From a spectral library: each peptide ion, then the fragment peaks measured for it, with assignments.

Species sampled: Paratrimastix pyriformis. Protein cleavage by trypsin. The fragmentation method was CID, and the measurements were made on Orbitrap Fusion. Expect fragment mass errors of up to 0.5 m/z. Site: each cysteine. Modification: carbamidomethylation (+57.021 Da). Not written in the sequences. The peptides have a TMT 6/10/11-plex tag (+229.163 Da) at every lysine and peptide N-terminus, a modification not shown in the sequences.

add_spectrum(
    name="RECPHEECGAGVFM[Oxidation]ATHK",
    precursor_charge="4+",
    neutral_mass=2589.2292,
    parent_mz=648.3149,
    ms2=[(230.28,0.021),(257.49,0.045),(307.88,0.014),(376.33,0.085,"y1"),(441.31,0.011),(455.40,0.030,"b5^2+"),(490.59,0.015),(505.03,0.029),(513.30,0.099,"y2"),(514.34,0.027,"y2 isotope"),(519.85,0.040,"b6^2+"),(528.75,0.022),(538.31,0.027),(584.15,0.015),(584.90,0.021),(587.13,0.028),(614.70,0.090),(616.94,0.015),(621.36,0.015),(623.62,0.024),(625.78,0.017),(628.11,0.180),(629.05,0.028),(630.34,0.016),(632.56,1.000,"y10^2+"),(633.77,0.040),(635.24,0.013),(636.28,0.026),(637.34,0.025),(639.62,0.074),(672.17,0.012),(685.27,0.034),(687.29,0.014),(693.41,0.023),(712.23,0.018),(718.11,0.015),(724.10,0.026),(728.46,0.018),(729.65,0.022),(733.17,0.025),(739.22,0.017),(745.14,0.028),(757.25,0.105,"b11^2+"),(776.72,0.012),(777.63,0.010),(792.23,0.034),(793.17,0.015),(806.27,0.089,"b12^2+"),(807.07,0.114),(812.71,0.041),(841.47,0.011),(866.04,0.023),(880.37,0.112,"b13^2+"),(922.04,0.014),(953.25,0.011),(954.10,0.025),(957.40,0.022),(989.41,0.030),(998.54,0.010),(1008.03,0.019),(1030.71,0.021),(1039.35,0.010),(1040.11,0.020)]
)
Match confidence: almost certain, 99%

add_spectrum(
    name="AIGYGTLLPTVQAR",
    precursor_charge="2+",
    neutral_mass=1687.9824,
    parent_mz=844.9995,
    ms2=[(301.22,0.203,"b1"),(376.32,0.151),(414.28,0.260,"b2"),(446.26,0.106),(447.37,0.128),(471.60,0.117),(587.55,0.115),(606.26,0.137,"a4"),(634.35,0.243,"b4"),(640.27,0.107),(654.36,0.152,"y6-NH3"),(657.53,0.116),(671.33,0.672,"y6"),(672.38,0.176,"y6 isotope"),(673.24,0.155),(688.97,0.129),(691.26,0.124,"b5"),(764.29,0.105),(784.38,0.295,"y7"),(785.51,0.116,"y7 isotope"),(792.47,0.321,"b6"),(797.16,0.219),(803.55,0.121),(808.88,0.146),(812.80,0.253),(814.93,0.152),(816.47,0.119),(818.82,0.120),(822.86,0.178),(823.72,0.418),(826.96,0.253),(828.63,0.207),(831.89,0.161),(833.20,0.154),(836.15,1.000,"prec-H2O^2+"),(873.04,0.147),(887.46,0.102,"b7-H2O"),(891.69,0.117),(892.35,0.129),(897.51,0.279,"y8"),(902.25,0.113),(905.68,0.550,"b7"),(971.97,0.166),(994.92,0.108),(998.63,0.172,"y9"),(1006.66,0.101),(1018.77,0.969,"b8"),(1049.54,0.109),(1050.68,0.114),(1055.82,0.395,"y10"),(1072.88,0.215),(1094.33,0.331),(1143.36,0.314),(1188.48,0.177),(1189.43,0.184),(1218.97,0.128),(1234.99,0.130),(1275.91,0.913,"y12"),(1388.93,0.392,"y13"),(1444.18,0.104),(1460.09,0.119),(1531.05,0.132),(1531.91,0.287),(1534.93,0.108)]
)
Match confidence: almost certain, 99%